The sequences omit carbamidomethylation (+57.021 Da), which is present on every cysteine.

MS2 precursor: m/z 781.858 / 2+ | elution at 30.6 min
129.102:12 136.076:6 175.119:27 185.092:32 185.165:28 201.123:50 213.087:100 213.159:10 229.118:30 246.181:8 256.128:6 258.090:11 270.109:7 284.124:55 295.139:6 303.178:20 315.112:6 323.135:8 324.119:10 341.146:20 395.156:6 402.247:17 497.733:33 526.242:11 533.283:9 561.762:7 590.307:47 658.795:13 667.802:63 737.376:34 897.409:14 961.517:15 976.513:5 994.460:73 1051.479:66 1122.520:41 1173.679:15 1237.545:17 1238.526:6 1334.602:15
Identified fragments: y1+ = 175.119 | int PD-CO = 185.092 | a2+ = 201.123 | int PD = 213.087 | b2+ = 229.118 | int PC = 258.090 | int PDA = 284.124 | y2+ = 303.178 | int GPC = 315.112 | int PDAG = 341.146 | y3+ = 402.247 | y8++ = 497.733 | y9++ = 526.242 | y4+ = 533.283 | y10++ = 561.762 | y5+ = 590.307 | y12-H2O++ = 658.795 | y12++ = 667.802 | y6+ = 737.376 | y7+ = 897.409 | y8+ = 994.460 | y9+ = 1051.479 | y10+ = 1122.520 | y11+ = 1237.545 | y12+ = 1334.602
ID: VEPDAGPCFGMVQR
Est. probability: 0.99
PTMs: only the fixed ones
Formula: C66H103N19O21S2
Matched intensity: 84%
Cleavages seen: 12 of 13
Taxon: Salmo salar
Precursor neutral mass: 1561.701 Da
Order not shown by the fragments: V1-E2

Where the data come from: The sample under study is from Salmo salar. The protease used was trypsin. Instrument used: Q Exactive. Fragmentation used: HCD.